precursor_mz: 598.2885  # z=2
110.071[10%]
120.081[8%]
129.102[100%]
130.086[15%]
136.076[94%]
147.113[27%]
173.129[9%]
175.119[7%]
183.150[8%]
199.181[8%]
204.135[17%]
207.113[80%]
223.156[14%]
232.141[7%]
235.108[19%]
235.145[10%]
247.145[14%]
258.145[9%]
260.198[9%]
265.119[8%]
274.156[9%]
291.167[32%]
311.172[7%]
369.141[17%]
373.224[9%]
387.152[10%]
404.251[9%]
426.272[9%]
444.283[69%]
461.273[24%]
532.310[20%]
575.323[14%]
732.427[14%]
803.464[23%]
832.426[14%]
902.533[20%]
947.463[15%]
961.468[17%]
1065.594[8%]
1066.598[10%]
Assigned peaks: {"y1 +K": 147.113, "y2 +I": 260.198, "y4 +PS": 444.283, "y5 +M": 575.323, "y7 +EQ": 832.426, "y8 +E": 961.468, "b2 +AY": 235.108, "y1-H2O": 129.102, "y1-NH3": 130.086, "y4-H2O": 426.272, "a2": 207.113, "int EEQ-H2O": 369.141, "int EEQ": 387.152, "immonium Y": 136.076}
Candidate peptides:
1) AYEEQMPSIK: 0.99
Calculated mass: 1194.5591 Da; Error: +2.8 ppm; Cleavages seen: 6 of 9; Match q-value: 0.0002; Source protein: Periplasmic binding protein (HMPREF0397_1258, D5RDH3); Residues: 96-105; Protein's organism: Fusobacterium nucleatum; Neutral mass: 1194.562 Da
Probable co-eluting peptide: KYVASLAGLSGK, 2+, precursor 597.35. Ions: y2 204.135, y3 291.167, y4 404.251, y5 461.273, y6 532.310, y8 732.427, y9 803.464, y10 902.533, y11 1065.594

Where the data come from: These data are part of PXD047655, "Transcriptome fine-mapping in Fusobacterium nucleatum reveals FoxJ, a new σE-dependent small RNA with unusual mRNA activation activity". The sample analysed here came from Fusobacterium nucleatum subsp. nucleatum ATCC 23726. Conditions of this sample: strain: ATCC 23726; material: cells; genome: NZ_CP028109.1. Digestion of the proteins employed trypsin. Precursors were fragmented using HCD; instrument: Orbitrap Fusion.